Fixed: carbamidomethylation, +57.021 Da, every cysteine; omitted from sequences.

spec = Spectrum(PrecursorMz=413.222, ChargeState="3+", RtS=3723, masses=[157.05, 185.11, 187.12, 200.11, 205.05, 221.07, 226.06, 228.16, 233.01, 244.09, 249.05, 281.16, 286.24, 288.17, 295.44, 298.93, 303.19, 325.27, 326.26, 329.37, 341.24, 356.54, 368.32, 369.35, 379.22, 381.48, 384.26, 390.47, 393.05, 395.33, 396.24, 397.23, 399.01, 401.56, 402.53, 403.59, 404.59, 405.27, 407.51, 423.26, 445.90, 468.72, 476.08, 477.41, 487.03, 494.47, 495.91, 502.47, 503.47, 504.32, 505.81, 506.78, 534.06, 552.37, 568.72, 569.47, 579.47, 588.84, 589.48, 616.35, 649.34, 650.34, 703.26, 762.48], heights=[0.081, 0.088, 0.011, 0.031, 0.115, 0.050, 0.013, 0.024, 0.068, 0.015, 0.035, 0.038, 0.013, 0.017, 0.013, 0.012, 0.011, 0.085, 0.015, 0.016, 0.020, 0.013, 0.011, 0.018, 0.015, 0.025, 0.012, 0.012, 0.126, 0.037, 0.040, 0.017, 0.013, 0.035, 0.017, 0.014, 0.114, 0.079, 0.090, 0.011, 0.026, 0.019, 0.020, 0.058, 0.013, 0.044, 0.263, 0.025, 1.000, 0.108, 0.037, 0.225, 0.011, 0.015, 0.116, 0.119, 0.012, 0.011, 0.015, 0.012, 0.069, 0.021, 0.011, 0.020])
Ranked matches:
* TMDKLPEYLK (almost certain, 99%)
Molecular formula: C56H92N12O17S
Theoretical neutral mass: 1236.6424 Da
Bonds covered: 4 of 9
Protein match: Inosose isomerase (iolI, P42419)
Location: 35-44
Protein's organism: Bacillus subtilis
Order not shown by the fragments: K4-L5, P6-K10
Interpreted peaks: 503.47 y8^2, 568.72 y9^2, 205.05 a2, 407.51 precursor-H2O^3, 325.27 y5^2, 405.27 y3-H2O, 649.34 y5, 233.01 b2, 445.90 y7^2, 650.34 y5+i

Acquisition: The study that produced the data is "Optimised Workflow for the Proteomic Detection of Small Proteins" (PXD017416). Sample source (organism): Bacillus subtilis subsp. subtilis str. 168. Sample conditions: strain: 168 trp+; material: cells; extract: trypsin digest; method: LTQ Orbitrap Elite, CID. Proteolytic enzyme: trypsin. Fragmentation | CID. Low-resolution MS/MS; allow 0.5 m/z on fragment masses.